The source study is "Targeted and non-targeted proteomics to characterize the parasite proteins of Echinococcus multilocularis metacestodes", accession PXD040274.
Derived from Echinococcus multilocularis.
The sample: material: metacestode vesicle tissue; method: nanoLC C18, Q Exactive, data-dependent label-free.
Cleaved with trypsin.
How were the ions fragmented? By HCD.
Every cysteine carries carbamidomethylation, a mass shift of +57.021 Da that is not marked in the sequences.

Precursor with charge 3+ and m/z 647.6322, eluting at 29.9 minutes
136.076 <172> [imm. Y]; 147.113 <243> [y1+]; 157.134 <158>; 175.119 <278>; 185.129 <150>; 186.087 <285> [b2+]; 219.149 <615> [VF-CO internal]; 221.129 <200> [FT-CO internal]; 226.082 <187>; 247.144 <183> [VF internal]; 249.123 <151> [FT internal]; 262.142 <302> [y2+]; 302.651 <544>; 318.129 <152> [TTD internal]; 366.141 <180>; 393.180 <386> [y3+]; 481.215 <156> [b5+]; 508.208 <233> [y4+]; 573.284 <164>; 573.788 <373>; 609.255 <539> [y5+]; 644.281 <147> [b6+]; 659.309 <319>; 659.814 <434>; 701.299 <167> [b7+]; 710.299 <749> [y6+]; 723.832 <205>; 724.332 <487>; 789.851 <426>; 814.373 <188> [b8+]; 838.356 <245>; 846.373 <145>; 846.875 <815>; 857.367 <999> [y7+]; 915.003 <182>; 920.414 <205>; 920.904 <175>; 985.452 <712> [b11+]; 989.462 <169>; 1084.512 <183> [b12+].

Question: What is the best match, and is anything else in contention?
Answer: ANASHYGLGGGVFTTDMDK
Confidence: 99%
Other possibilities: none found

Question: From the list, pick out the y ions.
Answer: y1, y2, y3, y4, y5, y6 and y7.

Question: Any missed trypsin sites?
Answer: Zero.